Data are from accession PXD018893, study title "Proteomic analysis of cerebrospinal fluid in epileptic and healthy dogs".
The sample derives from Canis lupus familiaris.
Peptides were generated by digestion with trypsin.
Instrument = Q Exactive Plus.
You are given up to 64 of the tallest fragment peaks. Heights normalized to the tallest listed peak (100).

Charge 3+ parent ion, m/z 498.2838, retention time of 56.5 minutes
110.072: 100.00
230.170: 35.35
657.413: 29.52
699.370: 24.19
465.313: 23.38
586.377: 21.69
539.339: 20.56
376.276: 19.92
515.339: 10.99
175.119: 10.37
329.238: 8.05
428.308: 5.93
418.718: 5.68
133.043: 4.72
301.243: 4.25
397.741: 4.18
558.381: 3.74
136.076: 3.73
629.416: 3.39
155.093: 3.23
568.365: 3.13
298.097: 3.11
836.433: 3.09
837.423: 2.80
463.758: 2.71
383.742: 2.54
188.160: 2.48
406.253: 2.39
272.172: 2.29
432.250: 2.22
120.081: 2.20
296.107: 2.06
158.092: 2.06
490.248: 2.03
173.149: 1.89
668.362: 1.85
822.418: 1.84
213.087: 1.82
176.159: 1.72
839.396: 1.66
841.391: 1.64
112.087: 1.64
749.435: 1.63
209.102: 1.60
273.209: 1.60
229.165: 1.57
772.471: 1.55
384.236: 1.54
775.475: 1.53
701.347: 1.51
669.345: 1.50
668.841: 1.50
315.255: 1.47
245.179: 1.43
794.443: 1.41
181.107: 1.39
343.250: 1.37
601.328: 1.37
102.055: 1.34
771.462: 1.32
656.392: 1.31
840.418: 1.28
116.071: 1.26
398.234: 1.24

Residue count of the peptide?
It contains 9 residues.

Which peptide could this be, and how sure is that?
[TMT6plex]-VVSAAHC[Carbamidomethyl]YK[TMT6plex] (99%)

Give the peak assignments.
110.072 [immonium H]; 133.043 [immonium C(cam)]; 136.076 [immonium Y]; 181.107 [internal-AH-CO]; 209.102 [internal-AH]; 230.170 [intact tag]; 298.097 [internal-HC[Carbamidomethyl]]; 301.243 [a1]; 329.238 [b1]; 376.276 [y1]; 397.741 [b6(2+)]; 418.718 [y4(2+)]; 428.308 [b2]; 515.339 [b3]; 539.339 [y2]; 558.381 [a4]; 568.365 [b4-H2O]; 586.377 [b4]; 629.416 [a5]; 657.413 [b5]; 699.370 [y3]; 836.433 [y4]

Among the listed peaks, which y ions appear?
y1, y2, y3 and y4.

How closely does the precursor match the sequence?
The theoretical value, m/z 498.2831, yields a relative error of +1.5 ppm.